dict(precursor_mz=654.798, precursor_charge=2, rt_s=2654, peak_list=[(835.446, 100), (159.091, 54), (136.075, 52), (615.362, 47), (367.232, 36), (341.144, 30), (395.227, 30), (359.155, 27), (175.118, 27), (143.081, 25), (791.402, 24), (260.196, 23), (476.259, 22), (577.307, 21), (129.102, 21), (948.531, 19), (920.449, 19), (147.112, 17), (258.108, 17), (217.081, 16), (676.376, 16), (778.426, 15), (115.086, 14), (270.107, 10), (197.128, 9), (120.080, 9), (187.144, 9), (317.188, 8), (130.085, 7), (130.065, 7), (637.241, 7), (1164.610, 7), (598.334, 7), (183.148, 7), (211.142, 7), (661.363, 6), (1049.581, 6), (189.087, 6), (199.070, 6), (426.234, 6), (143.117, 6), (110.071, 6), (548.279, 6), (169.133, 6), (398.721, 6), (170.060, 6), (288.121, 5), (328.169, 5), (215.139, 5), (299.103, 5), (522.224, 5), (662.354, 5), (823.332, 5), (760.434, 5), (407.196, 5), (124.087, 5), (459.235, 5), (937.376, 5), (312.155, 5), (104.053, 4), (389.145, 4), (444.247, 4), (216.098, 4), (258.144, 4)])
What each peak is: 120.080 (Imm-F); 159.091 (Imm-W); 175.118 (y1); 389.145 (b3); 459.235 (y4-NH3); 476.259 (y4); 577.307 (y5); 676.376 (y6); 791.402 (y7); 920.449 (y8)
Likeliest peptide: SDWEDVTPGFR
Probability correct: 99%
Could also be: none
Share of listed intensity explained: 22%; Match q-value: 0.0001; Observed mass: 1307.581 Da; Order not fixed by the main ion series: S1-W3, P8-F10
Apparently also in the isolation window: AADTIGYPVMIR/2 at m/z 653.85, with 143.081 (b2); 258.108 (b3); 359.155 (b4); 615.362 (y5); 778.426 (y6); 835.446 (y7); 948.531 (y8); 1049.581 (y9); 1164.610 (y10)

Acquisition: The enzyme used for digestion was trypsin. The spectra were recorded on Q Exactive HF.